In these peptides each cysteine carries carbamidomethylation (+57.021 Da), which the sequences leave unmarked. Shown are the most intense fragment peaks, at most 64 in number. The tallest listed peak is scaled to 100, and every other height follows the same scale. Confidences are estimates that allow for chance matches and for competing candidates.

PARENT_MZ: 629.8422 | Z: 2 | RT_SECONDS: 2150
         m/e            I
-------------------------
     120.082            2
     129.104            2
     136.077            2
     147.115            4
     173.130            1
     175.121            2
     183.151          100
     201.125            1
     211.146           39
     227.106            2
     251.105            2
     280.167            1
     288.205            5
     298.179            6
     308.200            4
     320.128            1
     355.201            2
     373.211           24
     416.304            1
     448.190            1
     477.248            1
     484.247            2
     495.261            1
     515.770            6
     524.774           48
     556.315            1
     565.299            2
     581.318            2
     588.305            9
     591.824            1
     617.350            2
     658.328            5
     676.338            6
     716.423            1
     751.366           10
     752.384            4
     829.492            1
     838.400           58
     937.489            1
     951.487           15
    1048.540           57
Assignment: PLPISYSQPEK
How sure: confident, 99%
Calculated mass: 1257.6605 Da | Share of listed intensity explained: 93% | Bond coverage: 8 of 10 | From protein: Ankyrin repeat domain-containing protein 17 (ANKRD17, O75179) | Species: Homo sapiens
Interpreted peaks: y1-18 at 129.104, Y immonium at 136.077, y1 at 147.115, IS-28 internal at 173.130, a2 at 183.151, IS internal at 201.125, b2 at 211.146, PE internal at 227.106, SY internal at 251.105, PIS-18 internal at 280.167, PIS internal at 298.179, b3 at 308.200, y3-18 at 355.201, y3 at 373.211, y4-17 at 484.247, y9-18^2+ at 515.770, y9^2+ at 524.774, y10^2+ at 581.318, y5 at 588.305, PISYSQ internal at 676.338, y6 at 751.366, y7 at 838.400, y8 at 951.487, y9 at 1048.540

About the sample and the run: The origin of the sample is Homo sapiens. Ions fragmented via HCD.